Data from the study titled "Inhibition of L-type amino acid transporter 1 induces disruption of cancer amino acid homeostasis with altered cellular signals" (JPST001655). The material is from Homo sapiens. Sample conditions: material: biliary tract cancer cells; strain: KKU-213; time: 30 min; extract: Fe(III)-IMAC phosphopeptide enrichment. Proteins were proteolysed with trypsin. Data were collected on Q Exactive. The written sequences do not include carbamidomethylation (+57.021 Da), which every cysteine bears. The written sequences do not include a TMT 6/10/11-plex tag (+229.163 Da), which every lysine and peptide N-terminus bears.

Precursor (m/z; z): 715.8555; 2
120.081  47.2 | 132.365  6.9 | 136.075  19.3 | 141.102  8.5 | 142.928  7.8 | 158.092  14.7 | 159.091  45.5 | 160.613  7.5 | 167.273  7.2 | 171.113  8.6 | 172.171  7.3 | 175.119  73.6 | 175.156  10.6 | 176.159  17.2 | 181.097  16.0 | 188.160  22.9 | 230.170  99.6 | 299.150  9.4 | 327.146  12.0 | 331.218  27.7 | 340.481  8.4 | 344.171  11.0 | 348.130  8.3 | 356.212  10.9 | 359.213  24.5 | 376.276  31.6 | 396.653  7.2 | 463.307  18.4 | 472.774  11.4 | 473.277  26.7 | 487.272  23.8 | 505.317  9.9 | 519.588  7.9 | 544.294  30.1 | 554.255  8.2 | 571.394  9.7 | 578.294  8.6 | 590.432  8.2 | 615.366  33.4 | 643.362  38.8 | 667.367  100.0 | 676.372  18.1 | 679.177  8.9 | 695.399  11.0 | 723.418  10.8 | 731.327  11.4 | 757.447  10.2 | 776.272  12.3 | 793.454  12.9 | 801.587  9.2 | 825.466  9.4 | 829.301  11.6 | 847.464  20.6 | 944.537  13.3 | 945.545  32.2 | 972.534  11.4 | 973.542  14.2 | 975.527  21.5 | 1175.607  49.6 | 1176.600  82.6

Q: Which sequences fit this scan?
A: EQGVLS(+79.97)FWR
Certainty: 0.99
Also possible: none

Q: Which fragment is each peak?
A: 175.119 [y1]; 359.213 [b1]; 487.272 [b2]; 544.294 [b3]; 643.362 [b4]; 158.092 [y1-NH3]; 344.171 [y2-NH3]; 825.466 [b6-H3PO4]; 972.534 [b7-H3PO4]; 331.218 [a1]; 615.366 [a4]; 120.081 [F immonium]; 159.091 [W immonium]; 230.170 [intact tag]

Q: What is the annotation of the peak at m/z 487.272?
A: At m/z 487.272 the ion is b2, which denotes the first 2 residues (EQ), charge 1+.

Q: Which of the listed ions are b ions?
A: b1, b2, b3 and b4.